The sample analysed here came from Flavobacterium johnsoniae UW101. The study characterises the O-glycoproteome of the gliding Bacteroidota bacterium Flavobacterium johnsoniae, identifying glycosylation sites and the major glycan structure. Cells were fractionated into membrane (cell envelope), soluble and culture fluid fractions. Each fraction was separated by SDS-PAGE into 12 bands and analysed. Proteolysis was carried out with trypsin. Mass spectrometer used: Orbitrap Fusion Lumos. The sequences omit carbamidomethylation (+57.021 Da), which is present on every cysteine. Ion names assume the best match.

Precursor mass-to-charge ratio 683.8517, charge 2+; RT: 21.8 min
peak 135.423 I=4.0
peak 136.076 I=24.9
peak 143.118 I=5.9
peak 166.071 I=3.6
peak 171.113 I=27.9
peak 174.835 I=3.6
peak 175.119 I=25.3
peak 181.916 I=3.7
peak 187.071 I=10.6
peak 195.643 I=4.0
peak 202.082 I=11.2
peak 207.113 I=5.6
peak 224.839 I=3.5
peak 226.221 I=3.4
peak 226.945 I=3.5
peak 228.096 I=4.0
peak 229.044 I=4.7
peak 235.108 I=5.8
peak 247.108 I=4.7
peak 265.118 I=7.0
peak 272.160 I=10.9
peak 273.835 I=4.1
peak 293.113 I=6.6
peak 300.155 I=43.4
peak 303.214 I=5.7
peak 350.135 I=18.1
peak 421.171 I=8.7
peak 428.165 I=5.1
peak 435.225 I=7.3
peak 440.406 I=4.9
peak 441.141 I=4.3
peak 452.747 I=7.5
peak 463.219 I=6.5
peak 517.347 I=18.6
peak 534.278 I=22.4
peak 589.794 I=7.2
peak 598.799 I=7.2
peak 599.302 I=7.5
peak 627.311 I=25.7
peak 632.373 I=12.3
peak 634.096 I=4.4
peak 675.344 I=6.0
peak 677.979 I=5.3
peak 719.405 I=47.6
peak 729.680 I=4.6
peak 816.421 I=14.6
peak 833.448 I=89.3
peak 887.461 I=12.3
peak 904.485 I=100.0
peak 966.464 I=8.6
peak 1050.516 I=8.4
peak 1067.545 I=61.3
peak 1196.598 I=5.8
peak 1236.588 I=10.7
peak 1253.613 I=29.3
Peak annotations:
904.485	y8
833.448	y7
1067.545	y9
719.405	y6
300.155	b3
1253.613	y11
171.113	b2
627.311	y11(2+)
175.119	y1
136.076	immonium Y
534.278	y9(2+)
517.347	y4
350.135	internal GEY
816.421	y7-17
632.373	y5
887.461	y8-17
202.082	internal NS
272.160	a3
1236.588	y11-17
187.071	internal GE
421.171	internal GEYA
1050.516	y9-17
452.747	y8(2+)
599.302	y10(2+) iso1
435.225	a4
589.794	y10-18(2+)
598.799	y10(2+)
265.118	internal EY-28
293.113	internal EY
463.219	b4
675.344	parent-17(2+)
143.118	a2
1196.598	y10
235.108	internal YA
303.214	y2
207.113	internal YA-28
Match: LGEYANSDTIKR
Confidence in the match: near certain, 99%
Close rivals: n/a
Modified residues: none
Molecular formula: C58H95N17O21
Error: +0.0 ppm
Share of listed intensity explained: 90%
Protein match: Uncharacterized protein (Fjoh_2067, A5FI73)
Protein positions: 910-921
Protein's organism: Flavobacterium johnsoniae
Observed mass: 1365.689 Da